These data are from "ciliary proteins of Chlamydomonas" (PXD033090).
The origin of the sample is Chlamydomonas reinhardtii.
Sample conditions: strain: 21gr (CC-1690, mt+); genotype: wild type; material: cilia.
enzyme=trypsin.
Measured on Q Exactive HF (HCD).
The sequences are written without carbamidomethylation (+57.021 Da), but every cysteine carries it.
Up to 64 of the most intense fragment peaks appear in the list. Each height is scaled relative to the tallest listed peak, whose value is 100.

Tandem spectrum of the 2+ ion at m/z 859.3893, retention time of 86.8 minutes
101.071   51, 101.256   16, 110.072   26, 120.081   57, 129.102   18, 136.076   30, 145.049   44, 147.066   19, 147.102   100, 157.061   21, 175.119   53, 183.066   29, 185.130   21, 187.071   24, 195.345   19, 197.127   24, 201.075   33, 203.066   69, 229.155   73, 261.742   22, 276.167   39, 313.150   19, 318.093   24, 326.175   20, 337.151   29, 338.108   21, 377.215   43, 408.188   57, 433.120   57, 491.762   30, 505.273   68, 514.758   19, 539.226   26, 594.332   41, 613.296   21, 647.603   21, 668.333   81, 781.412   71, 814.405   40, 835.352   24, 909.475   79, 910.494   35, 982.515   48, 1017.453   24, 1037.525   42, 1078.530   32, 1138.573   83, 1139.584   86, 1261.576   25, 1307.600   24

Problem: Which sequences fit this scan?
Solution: SDDDFTQQLYQTTR
Match confidence: confident, 99%

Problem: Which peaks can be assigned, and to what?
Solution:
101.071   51 immonium Q, 101.256   16 ?, 110.072   26 ?, 120.081   57 immonium F, 129.102   18 ?, 136.076   30 immonium Y, 145.049   44 ?, 147.066   19 ?, 147.102   100 ?, 157.061   21 ?, 175.119   53 y1, 183.066   29 ?, 185.130   21 ?, 187.071   24 ?, 195.345   19 ?, 197.127   24 ?, 201.075   33 ?, 203.066   69 b2, 229.155   73 ?, 261.742   22 ?, 276.167   39 y2, 313.150   19 ?, 318.093   24 b3, 326.175   20 ?, 337.151   29 ?, 338.108   21 ?, 377.215   43 y3, 408.188   57 ?, 433.120   57 b4, 491.762   30 ?, 505.273   68 y4, 514.758   19 ?, 539.226   26 ?, 594.332   41 ?, 613.296   21 ?, 647.603   21 ?, 668.333   81 y5, 781.412   71 y6, 814.405   40 ?, 835.352   24 ?, 909.475   79 y7, 910.494   35 ?, 982.515   48 ?, 1017.453   24 ?, 1037.525   42 y8, 1078.530   32 ?, 1138.573   83 y9, 1139.584   86 y9 M+1, 1261.576   25 ?, 1307.600   24 ?

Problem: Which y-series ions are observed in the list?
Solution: y1, y2, y3, y4, y5, y6, y7, y8 and y9.

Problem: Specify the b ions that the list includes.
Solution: b2, b3 and b4.

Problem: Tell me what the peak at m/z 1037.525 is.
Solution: At m/z 1037.525: y8, corresponding to the last 8 residues (QQLYQTTR), charge 1+.